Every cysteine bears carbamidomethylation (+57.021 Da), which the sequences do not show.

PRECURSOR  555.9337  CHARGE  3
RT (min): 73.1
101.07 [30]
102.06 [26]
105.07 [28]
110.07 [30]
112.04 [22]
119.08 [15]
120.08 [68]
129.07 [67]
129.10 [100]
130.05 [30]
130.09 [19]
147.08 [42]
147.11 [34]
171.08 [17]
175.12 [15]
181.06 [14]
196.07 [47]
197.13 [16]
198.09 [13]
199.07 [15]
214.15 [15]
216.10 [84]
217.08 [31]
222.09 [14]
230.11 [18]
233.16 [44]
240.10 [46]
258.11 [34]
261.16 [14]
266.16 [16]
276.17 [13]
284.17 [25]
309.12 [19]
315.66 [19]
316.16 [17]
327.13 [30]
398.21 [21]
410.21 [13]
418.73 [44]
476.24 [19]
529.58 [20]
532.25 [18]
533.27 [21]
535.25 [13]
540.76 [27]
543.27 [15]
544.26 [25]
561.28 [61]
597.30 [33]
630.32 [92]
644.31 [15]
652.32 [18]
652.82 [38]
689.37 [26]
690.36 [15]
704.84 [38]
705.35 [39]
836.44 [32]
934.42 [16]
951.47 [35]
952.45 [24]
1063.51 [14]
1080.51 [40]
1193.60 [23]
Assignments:
129.10 → y1-H2O
216.10 → internal-QS
120.08 → immonium F
561.28 → y4
240.10 → b2-H2O
418.73 → y6++
1080.51 → y8
705.35 → y11++ iso1
704.84 → y11++
652.82 → y10-NH3++
951.47 → y7
147.11 → y1
258.11 → b2
597.30 → y9++
836.44 → y6
327.13 → b3-H2O
101.07 → immonium Q
130.05 → b1
110.07 → immonium H
540.76 → y8++
102.06 → a1
689.37 → y5
544.26 → y4-NH3
284.17 → y2
1193.60 → y9
398.21 → y3
476.24 → y7++
130.09 → y1-NH3
230.11 → a2
652.32 → y10-H2O++
266.16 → y2-H2O
543.27 → y4-H2O
198.09 → internal-QS-H2O
276.17 → internal-FK
410.21 → y6-NH3++
Possible sequences:
#1 [+27.9949]-TQSQIEDFKYNHK [85%]
Molecular formula: C73H108N20O25 | Matched intensity: 62% | Bond coverage: 11 of 12 | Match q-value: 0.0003 | Measured neutral mass: 1664.779 Da | Residues whose order the peaks leave open: S3-Q4

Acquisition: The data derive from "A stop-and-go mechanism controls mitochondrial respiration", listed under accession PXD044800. The analysed material came from Saccharomyces cerevisiae. Experimental condition: material: mitochondria. enzyme=trypsin. Data acquired on Orbitrap Exploris 480.